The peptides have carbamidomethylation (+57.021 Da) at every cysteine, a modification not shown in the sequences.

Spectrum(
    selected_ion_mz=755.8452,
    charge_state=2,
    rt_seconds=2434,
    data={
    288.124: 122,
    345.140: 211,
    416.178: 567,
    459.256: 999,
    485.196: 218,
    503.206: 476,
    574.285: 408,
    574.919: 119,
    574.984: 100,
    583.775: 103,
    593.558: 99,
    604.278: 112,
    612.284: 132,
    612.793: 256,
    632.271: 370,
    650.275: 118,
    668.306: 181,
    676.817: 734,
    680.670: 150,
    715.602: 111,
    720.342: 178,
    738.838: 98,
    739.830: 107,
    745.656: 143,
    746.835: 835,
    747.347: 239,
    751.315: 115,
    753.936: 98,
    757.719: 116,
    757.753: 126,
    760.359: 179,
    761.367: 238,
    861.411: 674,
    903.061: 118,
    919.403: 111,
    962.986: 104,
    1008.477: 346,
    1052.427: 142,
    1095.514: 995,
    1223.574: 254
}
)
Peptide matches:
#1 SAEGASFTWN[Deamidated]PTGGK, probability 0.99
Mods: deamidation on N10
Molecular formula: C66H95N17O24
Calculated mass: 1509.6736 Da
Explained intensity: 77%
Bonds covered: 9 of 14
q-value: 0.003
What each peak is:
459.256	y5
1095.514	y10
746.835	p-H2O(2+)
676.817	y13(2+)
861.411	y8
416.178	b5
503.206	b6
574.285	y6
632.271	b7-H2O
1008.477	y9
1223.574	y12
485.196	b6-H2O
345.140	b4
668.306	y13-NH3(2+)
760.359	y7
1052.427	b10
612.284	y12(2+)
288.124	b3
650.275	b7
751.315	b8
919.403	b9-H2O
583.775	y11(2+)

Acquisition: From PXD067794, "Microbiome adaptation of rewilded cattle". Sample source (organism): Bos taurus. Recorded for this sample: material: feces; setting: rewilded free-ranging herd, forest and coastal foraging; extract: microbial cell protein, in-gel tryptic digest. The proteins were cleaved with trypsin. The experiment used timsTOF Pro as its mass spectrometer.